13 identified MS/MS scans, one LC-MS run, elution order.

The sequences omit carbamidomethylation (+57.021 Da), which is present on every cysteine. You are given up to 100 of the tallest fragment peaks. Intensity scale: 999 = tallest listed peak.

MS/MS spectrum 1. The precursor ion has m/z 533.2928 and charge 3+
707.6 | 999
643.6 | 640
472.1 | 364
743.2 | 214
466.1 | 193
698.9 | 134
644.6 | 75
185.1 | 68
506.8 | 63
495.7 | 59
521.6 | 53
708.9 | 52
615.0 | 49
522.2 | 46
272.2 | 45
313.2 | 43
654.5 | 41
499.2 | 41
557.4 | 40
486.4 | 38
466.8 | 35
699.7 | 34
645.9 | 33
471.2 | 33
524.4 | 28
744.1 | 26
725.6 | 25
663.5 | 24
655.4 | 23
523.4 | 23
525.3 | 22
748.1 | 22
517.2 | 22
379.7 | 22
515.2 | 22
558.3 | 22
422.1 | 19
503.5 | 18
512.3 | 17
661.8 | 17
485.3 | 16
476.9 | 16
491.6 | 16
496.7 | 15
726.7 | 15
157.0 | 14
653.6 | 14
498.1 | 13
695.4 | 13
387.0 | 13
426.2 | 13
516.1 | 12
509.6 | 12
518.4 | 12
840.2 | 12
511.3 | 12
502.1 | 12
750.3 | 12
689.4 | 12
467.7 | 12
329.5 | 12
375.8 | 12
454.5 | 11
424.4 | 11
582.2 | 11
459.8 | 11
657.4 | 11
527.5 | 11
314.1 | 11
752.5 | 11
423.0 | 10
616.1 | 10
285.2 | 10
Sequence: LAQGDAAQAEQLARR
Match confidence: 99%
Neutral mass: 1596.857 Da
Assignments: 486.4 = y8^2, 557.4 = y10^2, 615.0 = y11^2, 707.6 = y13^2, 472.1 = y13^3, 743.2 = y14^2, 185.1 = b2, 466.1 = y13-H2O^3, 643.6 = y12^2 or y5

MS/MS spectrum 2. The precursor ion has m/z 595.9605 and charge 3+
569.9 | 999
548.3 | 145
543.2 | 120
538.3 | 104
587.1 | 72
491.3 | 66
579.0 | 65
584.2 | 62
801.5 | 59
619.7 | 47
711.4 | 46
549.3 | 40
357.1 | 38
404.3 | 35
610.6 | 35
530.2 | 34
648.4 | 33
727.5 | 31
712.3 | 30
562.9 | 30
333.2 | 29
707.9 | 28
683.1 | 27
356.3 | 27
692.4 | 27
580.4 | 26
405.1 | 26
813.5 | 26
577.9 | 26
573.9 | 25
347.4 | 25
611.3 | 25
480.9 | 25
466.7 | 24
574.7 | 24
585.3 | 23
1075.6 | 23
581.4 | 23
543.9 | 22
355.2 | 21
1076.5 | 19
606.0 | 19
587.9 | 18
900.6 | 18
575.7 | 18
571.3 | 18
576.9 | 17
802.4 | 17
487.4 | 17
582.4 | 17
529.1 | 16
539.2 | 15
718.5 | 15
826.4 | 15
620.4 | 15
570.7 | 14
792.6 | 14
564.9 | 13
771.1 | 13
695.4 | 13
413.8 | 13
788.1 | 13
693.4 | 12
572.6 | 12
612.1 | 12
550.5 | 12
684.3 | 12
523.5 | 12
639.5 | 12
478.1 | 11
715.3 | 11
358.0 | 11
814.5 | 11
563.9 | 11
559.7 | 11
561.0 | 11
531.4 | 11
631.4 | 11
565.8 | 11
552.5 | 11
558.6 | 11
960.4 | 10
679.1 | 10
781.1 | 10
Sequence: ALNEKGAEFDYGSASAR
Match confidence: 99%
Neutral mass: 1784.860 Da
Assignments: 333.2 = y3, 404.3 = y4, 491.3 = y5, 548.3 = y6, 711.4 = y7, 801.5 = y15^2, 813.5 = b8, 480.9 = b9^2, 1075.6 = b10, 648.4 = b12^2, 727.5 = b14^2, 538.3 = b5-H2O or b10^2, 543.2 = y10-NH3^2 or y10-H2O^2, 549.3 = y6 M+1, 814.5 = b8 M+1, 1076.5 = b10 M+1

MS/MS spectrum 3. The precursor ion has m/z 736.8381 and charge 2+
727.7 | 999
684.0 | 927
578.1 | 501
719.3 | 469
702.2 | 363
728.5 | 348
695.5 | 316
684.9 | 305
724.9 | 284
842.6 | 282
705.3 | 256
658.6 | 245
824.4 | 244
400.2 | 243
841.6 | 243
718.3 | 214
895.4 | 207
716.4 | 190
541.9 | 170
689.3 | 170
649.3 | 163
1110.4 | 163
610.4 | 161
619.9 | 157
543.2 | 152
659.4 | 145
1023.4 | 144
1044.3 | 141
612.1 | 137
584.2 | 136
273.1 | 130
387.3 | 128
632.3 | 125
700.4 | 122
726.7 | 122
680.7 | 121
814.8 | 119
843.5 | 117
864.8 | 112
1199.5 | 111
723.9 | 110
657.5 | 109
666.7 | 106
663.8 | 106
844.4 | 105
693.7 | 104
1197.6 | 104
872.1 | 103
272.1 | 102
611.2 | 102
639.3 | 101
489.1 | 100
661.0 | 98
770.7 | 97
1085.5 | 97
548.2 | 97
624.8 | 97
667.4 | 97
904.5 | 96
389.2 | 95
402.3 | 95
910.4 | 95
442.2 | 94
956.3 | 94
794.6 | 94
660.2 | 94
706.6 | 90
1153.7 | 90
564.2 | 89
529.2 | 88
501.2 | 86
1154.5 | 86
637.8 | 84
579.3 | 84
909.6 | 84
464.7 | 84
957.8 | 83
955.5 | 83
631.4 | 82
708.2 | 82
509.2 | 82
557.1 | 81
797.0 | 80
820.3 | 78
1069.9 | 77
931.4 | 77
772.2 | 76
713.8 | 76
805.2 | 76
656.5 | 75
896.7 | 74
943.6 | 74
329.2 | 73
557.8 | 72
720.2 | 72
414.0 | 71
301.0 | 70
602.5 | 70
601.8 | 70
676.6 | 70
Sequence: SFQTNAEMMNTAK
Match confidence: 99%
Neutral mass: 1471.662 Da
Assignments: 564.2 = y5, 695.5 = y6, 824.4 = y7, 895.4 = y8, 1110.4 = y10, 619.9 = y11^2, 578.1 = b5, 649.3 = b6, 632.3 = b6-NH3, 1023.4 = b9-NH3, 727.7 = parent-H2O^2, 579.3 = b5 M+1

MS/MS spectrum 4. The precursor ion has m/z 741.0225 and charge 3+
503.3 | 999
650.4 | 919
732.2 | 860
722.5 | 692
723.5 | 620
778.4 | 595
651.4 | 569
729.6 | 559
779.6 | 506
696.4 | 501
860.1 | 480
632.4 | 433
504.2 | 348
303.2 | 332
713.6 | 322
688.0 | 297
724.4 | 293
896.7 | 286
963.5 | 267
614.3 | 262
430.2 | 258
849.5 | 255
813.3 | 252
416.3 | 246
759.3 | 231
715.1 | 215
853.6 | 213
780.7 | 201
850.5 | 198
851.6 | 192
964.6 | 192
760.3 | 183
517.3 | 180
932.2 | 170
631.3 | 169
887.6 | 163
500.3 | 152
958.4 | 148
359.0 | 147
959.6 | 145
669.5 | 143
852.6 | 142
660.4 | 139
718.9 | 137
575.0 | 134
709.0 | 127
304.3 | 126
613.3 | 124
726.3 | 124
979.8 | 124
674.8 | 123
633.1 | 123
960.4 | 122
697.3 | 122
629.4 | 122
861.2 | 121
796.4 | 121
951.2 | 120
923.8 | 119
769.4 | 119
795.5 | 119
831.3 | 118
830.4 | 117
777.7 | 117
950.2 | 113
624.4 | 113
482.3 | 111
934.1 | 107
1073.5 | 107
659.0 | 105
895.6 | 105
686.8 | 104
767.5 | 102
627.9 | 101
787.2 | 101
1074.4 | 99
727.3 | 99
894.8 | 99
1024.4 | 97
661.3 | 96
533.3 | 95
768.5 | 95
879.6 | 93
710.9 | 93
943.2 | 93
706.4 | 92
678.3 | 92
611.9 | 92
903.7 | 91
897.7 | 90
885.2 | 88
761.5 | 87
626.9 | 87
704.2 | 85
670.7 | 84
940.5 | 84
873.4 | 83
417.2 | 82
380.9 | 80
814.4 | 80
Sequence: TEQASNGAAQDGQNAQFSLQR
Match confidence: 99%
Neutral mass: 2220.046 Da
Assignments: 303.2 = y2, 416.3 = y3, 503.3 = y4, 650.4 = y5, 778.4 = y6, 849.5 = y7, 963.5 = y8, 575.0 = y10^2, 632.4 = y11^2, 696.4 = y12^2, 732.2 = y13^2, 767.5 = y14^2, 896.7 = y17^2, 932.2 = y18^2, 430.2 = b4, 517.3 = b5, 631.3 = b6, 759.3 = b8, 830.4 = b9, 958.4 = b10, 686.8 = b14^2, 722.5 = b15^2, 860.1 = b17^2, 500.3 = b5-NH3, 614.3 = b6-NH3, 813.3 = b9-NH3, 713.6 = b15-H2O^2, 1073.5 = b11 or y9-H2O, 417.2 = y3 M+1, 504.2 = y4 M+1, 814.4 = b9-NH3 M+1, 964.6 = y8 M+1

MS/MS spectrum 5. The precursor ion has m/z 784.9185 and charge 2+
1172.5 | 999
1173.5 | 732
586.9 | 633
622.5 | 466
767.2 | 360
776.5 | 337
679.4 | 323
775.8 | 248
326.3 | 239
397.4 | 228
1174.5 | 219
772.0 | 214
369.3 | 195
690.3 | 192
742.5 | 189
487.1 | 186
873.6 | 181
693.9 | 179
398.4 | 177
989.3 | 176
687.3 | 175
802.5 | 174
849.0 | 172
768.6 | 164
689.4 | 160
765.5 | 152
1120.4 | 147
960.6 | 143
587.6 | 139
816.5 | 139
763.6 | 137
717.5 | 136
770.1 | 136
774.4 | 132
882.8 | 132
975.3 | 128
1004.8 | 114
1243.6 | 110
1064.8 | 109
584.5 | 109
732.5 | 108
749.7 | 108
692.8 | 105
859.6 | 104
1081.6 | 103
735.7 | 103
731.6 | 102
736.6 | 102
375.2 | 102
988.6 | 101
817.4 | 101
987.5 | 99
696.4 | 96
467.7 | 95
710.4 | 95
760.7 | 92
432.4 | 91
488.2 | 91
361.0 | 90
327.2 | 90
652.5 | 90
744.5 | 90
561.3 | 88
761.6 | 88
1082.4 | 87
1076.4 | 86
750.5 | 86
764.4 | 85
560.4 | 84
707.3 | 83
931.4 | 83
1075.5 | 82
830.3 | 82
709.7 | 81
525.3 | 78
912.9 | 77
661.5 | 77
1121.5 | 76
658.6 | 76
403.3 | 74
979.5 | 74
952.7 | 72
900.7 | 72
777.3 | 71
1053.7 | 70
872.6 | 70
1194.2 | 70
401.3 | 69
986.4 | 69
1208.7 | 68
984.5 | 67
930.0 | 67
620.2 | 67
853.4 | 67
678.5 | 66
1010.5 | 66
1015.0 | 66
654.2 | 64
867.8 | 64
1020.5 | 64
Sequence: VLLAPSGDEPASAWR
Match confidence: 99%
Neutral mass: 1567.822 Da
Assignments: 432.4 = y3, 687.3 = y6, 816.5 = y7, 931.4 = y8, 988.6 = y9, 1075.5 = y10, 1172.5 = y11, 586.9 = y11^2, 1243.6 = y12, 622.5 = y12^2, 326.3 = b3, 397.4 = b4, 979.5 = b10, 1208.7 = b13, 369.3 = a4, 1173.5 = y11 M+1

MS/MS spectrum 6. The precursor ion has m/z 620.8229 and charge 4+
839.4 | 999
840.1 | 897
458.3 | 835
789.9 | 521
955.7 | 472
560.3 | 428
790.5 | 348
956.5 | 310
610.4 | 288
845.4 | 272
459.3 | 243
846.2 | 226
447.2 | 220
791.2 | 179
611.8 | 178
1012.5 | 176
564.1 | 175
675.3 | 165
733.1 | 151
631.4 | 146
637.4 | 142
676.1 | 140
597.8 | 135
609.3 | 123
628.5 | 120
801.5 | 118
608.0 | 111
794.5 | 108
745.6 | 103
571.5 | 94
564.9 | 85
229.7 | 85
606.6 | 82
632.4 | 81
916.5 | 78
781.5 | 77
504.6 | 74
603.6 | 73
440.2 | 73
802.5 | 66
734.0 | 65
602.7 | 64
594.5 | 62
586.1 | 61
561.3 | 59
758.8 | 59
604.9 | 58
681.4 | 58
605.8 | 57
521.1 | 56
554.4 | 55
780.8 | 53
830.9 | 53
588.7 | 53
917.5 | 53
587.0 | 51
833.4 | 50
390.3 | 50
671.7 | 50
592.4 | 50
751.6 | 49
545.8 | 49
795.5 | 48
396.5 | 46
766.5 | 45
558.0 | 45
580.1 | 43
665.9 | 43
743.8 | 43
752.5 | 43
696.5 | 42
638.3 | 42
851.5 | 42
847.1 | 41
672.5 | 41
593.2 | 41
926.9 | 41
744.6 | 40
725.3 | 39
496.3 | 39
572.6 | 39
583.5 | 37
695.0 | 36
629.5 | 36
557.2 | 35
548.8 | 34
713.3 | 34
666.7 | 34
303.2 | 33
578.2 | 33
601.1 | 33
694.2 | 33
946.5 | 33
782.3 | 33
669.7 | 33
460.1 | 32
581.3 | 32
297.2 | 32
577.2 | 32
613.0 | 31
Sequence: MNLHEYQGKQLFAEYGLPVSR
Match confidence: 99%
Neutral mass: 2479.262 Da
Assignments: 458.3 = y4, 229.7 = y4^2, 571.5 = y5, 628.5 = y6, 791.2 = y7, 916.5 = b7, 845.4 = b14^2, 564.1 = b14^3, 955.7 = b16^2, 637.4 = b16^3, 1012.5 = b17^2, 675.3 = b17^3, 610.4 = y6-H2O, 745.6 = b12^2 or y13-H2O^2, 459.3 = y4 M+1, 572.6 = y5 M+1, 629.5 = y6 M+1, 917.5 = b7 M+1

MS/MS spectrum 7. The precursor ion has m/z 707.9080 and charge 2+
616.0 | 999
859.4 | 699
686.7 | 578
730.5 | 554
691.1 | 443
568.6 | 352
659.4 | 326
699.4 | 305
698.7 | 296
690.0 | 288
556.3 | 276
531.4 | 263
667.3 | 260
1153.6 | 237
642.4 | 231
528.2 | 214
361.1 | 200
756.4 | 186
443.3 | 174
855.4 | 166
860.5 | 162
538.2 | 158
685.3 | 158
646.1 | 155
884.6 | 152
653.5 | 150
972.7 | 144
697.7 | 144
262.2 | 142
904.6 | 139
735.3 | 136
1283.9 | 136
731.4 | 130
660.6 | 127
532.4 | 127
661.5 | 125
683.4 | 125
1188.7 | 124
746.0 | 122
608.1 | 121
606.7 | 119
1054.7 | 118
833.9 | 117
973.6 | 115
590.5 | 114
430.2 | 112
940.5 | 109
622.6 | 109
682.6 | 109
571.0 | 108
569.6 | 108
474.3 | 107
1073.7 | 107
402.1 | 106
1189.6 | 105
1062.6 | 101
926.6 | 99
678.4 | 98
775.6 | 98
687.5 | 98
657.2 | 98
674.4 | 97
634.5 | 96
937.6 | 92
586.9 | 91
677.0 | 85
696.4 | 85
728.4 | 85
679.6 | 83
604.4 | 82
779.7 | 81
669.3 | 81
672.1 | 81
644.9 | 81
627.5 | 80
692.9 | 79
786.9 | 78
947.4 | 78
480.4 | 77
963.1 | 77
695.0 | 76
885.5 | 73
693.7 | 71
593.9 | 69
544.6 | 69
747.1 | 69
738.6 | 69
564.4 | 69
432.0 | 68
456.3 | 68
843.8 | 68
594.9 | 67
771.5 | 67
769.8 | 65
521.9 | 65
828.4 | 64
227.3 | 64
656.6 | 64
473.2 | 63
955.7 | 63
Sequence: LLDTLEAQGLVSR
Match confidence: 99%
Neutral mass: 1413.801 Da
Assignments: 262.2 = y2, 474.3 = y4, 531.4 = y5, 659.4 = y6, 730.5 = y7, 859.4 = y8, 972.7 = y9, 1073.7 = y10, 1188.7 = y11, 227.3 = b2, 443.3 = b4, 556.3 = b5, 685.3 = b6, 756.4 = b7, 884.6 = b8, 1153.6 = b11, 456.3 = y4-H2O, 667.3 = b6-H2O, 699.4 = parent-H2O^2, 660.6 = y6 M+1, 731.4 = y7 M+1, 860.5 = y8 M+1, 885.5 = b8 M+1, 1189.6 = y11 M+1

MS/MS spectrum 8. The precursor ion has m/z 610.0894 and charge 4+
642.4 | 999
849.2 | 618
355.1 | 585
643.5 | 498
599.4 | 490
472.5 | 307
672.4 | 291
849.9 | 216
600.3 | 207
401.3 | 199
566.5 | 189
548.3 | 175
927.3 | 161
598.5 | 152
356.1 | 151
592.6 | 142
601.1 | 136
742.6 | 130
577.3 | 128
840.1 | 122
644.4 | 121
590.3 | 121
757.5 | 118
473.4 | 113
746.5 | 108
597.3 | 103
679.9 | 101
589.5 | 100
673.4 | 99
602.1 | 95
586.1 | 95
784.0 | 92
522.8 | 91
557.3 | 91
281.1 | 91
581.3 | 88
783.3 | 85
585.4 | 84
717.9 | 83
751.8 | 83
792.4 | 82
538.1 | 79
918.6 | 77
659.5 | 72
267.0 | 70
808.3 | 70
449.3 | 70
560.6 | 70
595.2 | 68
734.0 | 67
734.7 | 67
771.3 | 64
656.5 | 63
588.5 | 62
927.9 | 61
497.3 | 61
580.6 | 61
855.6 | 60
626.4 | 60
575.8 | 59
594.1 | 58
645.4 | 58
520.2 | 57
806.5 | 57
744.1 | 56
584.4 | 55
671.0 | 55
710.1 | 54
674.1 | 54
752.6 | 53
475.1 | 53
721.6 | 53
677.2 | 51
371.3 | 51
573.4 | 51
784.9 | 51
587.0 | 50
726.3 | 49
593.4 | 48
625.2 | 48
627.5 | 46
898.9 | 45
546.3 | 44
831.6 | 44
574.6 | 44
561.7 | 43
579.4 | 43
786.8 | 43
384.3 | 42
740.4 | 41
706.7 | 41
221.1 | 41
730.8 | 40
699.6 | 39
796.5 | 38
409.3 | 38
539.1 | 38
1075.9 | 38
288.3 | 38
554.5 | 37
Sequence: ALQAIEGLKGDNEDQNVGIALLR
Match confidence: 98%
Neutral mass: 2436.328 Da
Assignments: 288.3 = y2, 401.3 = y3, 472.5 = y4, 585.4 = y5, 642.4 = y6, 855.6 = y8, 757.5 = y14^2, 497.3 = b5, 626.4 = b6, 796.5 = b8, 849.2 = b16^2, 927.3 = b18^2, 840.1 = b16-H2O^2, 473.4 = y4 M+1, 643.5 = y6 M+1

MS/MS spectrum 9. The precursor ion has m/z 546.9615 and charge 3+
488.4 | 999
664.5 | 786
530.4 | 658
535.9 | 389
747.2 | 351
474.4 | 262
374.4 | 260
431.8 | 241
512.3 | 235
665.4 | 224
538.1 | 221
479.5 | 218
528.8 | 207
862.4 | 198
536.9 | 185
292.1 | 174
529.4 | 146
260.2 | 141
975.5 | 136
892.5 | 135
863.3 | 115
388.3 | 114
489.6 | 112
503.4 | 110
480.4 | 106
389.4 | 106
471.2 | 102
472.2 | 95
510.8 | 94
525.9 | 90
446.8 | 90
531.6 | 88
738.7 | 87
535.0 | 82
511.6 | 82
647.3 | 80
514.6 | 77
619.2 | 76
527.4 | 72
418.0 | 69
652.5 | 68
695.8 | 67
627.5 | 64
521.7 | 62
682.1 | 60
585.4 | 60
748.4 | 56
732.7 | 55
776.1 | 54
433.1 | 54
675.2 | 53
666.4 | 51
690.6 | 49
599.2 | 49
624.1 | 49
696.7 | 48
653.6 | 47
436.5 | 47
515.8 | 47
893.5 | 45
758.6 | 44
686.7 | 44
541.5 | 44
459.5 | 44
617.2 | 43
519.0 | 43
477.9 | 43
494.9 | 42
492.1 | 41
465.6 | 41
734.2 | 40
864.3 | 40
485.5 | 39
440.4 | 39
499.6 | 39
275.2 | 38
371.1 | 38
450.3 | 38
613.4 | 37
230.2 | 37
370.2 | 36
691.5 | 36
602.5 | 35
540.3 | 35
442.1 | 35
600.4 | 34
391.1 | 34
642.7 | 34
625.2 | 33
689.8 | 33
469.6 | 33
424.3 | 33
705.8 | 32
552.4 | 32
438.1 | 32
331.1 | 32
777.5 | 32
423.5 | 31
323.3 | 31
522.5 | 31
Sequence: DRAEFQDLLYQIK
Match confidence: 99%
Neutral mass: 1637.863 Da
Assignments: 260.2 = y2, 388.3 = y3, 664.5 = y5, 777.5 = y6, 892.5 = y7, 446.8 = y7^2, 510.8 = y8^2, 619.2 = b5, 374.4 = b6^2, 862.4 = b7, 431.8 = b7^2, 975.5 = b8, 488.4 = b8^2, 747.2 = b12^2, 535.9 = b9-H2O^2, 665.4 = y5 M+1, 863.3 = b7 M+1, 893.5 = y7 M+1

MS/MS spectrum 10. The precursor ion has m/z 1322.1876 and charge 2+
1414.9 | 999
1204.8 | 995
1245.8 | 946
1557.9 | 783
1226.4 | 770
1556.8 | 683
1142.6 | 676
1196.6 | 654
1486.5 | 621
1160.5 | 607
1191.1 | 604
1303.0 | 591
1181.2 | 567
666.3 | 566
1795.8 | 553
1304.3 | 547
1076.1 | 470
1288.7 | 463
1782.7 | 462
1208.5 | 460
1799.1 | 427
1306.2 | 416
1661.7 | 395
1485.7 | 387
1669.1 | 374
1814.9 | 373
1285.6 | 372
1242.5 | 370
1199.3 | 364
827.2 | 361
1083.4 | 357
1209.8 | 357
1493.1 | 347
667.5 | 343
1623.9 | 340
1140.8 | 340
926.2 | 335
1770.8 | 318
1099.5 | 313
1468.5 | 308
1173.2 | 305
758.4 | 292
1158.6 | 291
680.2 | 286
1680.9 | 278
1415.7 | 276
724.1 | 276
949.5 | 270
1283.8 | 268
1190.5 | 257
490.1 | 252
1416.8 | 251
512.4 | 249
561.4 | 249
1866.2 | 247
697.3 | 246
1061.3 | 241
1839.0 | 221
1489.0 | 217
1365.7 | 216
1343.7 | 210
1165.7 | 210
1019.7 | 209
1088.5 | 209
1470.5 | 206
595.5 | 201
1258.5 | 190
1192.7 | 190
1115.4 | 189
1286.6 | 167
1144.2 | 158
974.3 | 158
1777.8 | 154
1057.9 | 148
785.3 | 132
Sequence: QASEITASGIEAAANAAGQAAAQAASGKK
Match confidence: 90%
Neutral mass: 2642.361 Da
Assignments: 490.1 = y5, 561.4 = y6, 1343.7 = y15, 1414.9 = y16, 1799.1 = y20, 1258.5 = y28^2, 1839.0 = y21-NH3, 512.4 = b5-NH3, 1158.6 = b12 or y13, 1485.7 = y17 or b16, 1556.8 = y18 or b17

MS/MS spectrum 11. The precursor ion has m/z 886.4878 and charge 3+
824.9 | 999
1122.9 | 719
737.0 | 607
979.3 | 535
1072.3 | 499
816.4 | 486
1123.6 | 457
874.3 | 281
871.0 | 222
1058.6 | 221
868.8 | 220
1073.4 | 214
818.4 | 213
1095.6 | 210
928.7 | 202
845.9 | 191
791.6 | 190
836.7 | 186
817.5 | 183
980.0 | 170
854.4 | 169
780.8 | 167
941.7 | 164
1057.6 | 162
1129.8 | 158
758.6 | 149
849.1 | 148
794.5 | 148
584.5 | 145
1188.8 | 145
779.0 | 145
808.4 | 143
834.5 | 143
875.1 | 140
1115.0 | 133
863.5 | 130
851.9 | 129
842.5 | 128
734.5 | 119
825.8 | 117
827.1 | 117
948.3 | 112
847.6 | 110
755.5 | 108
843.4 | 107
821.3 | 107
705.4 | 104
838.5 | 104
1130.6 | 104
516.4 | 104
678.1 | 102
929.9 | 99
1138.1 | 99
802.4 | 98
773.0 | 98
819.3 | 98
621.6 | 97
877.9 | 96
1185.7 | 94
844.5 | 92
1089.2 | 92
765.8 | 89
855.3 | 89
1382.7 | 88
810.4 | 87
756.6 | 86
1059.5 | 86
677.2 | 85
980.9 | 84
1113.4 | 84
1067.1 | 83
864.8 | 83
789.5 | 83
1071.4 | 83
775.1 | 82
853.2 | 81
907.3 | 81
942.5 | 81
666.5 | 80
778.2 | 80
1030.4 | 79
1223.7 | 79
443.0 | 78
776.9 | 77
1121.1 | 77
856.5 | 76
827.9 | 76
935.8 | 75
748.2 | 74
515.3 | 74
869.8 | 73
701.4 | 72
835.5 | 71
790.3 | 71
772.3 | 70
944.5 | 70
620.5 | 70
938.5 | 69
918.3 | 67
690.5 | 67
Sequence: ADVKTWGDLGVTGDLANKPVQLFGR
Match confidence: 99%
Neutral mass: 2656.442 Da
Assignments: 620.5 = y5, 816.4 = y7, 944.5 = y8, 1058.6 = y9, 836.7 = y16^2, 979.3 = y19^2, 1072.3 = y20^2, 1122.9 = y21^2, 824.9 = y23^3, 515.3 = b5, 791.6 = b16-H2O^2 or y22^3, 817.5 = y7 M+1, 1059.5 = y9 M+1

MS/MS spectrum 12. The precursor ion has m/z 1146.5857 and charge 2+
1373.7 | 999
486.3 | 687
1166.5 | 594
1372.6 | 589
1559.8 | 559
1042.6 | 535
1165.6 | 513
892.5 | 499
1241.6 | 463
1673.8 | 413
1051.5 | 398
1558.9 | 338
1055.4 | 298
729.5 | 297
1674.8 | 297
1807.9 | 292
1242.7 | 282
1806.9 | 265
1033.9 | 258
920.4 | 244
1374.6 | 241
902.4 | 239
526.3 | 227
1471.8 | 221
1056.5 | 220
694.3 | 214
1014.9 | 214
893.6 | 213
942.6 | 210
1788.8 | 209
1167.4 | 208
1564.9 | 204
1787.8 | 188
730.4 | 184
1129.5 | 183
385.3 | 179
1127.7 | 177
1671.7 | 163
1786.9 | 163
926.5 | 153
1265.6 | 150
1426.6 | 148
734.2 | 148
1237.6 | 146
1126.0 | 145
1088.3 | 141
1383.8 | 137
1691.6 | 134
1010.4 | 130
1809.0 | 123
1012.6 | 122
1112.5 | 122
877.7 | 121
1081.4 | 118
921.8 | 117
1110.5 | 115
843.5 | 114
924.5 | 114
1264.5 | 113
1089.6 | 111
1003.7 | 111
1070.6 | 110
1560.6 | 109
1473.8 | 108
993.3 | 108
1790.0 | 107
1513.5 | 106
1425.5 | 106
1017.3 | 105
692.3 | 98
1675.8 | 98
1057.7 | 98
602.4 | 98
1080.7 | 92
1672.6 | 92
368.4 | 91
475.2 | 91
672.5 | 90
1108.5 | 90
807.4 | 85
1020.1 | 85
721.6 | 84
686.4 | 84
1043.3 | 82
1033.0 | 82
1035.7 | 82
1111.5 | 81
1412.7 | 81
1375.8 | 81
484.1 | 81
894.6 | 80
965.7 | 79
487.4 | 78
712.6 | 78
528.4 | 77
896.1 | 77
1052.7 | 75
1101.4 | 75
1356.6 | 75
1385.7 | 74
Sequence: AHPSILDSVMVSYYGADTPLR
Match confidence: 99%
Neutral mass: 2291.157 Da
Assignments: 385.3 = y3, 486.3 = y4, 672.5 = y6, 729.5 = y7, 892.5 = y8, 1055.4 = y9, 1241.6 = y11, 1372.6 = y12, 1471.8 = y13, 1558.9 = y14, 1673.8 = y15, 1786.9 = y16, 1042.6 = y19^2, 734.2 = b7, 920.4 = b9, 1051.5 = b10, 1237.6 = b12, 1806.9 = b17, 902.4 = b9-H2O, 487.4 = y4 M+1, 730.4 = y7 M+1, 893.6 = y8 M+1, 1052.7 = b10 M+1, 1056.5 = y9 M+1, 1242.7 = y11 M+1, 1674.8 = y15 M+1, 1787.8 = y16 M+1, 1807.9 = b17 M+1

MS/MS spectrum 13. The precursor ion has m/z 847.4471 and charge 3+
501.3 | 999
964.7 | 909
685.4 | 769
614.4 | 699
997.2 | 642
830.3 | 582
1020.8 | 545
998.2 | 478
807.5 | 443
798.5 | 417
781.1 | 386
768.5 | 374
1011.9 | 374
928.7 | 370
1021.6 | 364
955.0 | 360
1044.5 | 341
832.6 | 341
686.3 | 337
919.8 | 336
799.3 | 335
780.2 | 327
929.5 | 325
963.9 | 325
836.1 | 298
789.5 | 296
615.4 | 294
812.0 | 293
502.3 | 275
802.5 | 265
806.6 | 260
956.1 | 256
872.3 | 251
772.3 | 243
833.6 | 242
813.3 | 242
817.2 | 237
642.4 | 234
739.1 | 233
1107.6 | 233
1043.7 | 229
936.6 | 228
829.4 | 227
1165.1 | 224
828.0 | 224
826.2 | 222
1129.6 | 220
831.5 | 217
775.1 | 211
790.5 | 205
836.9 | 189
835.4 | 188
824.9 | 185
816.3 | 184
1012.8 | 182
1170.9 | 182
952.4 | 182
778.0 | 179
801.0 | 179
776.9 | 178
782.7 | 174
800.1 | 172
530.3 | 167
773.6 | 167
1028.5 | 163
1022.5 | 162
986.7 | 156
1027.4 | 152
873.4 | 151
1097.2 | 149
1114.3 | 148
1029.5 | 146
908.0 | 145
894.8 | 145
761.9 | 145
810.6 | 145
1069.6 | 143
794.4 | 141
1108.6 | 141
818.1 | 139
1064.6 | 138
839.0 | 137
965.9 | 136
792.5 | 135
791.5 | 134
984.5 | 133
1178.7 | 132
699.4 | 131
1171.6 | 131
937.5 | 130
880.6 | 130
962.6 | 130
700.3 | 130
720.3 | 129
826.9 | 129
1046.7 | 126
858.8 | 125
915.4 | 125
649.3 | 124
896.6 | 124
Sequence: IAYSIPREGAGSFFDMLAIPADAK
Match confidence: 99%
Neutral mass: 2539.319 Da
Assignments: 501.3 = y5, 614.4 = y6, 685.4 = y7, 798.5 = y8, 929.5 = y9, 1044.5 = y10, 997.2 = y19^2, 1097.2 = y21^2, 1178.7 = y22^2, 806.6 = b15^2, 928.7 = b17^2, 963.9 = b18^2, 1020.8 = b19^2, 530.3 = b5-H2O or b10^2, 502.3 = y5 M+1, 615.4 = y6 M+1, 686.3 = y7 M+1

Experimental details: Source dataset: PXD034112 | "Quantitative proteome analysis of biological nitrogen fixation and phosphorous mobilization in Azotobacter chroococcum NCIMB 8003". Digest: trypsin. MS2 spectra: CID, acquired on Orbitrap Fusion. Fragment masses are of low resolution, good to about 0.5 m/z.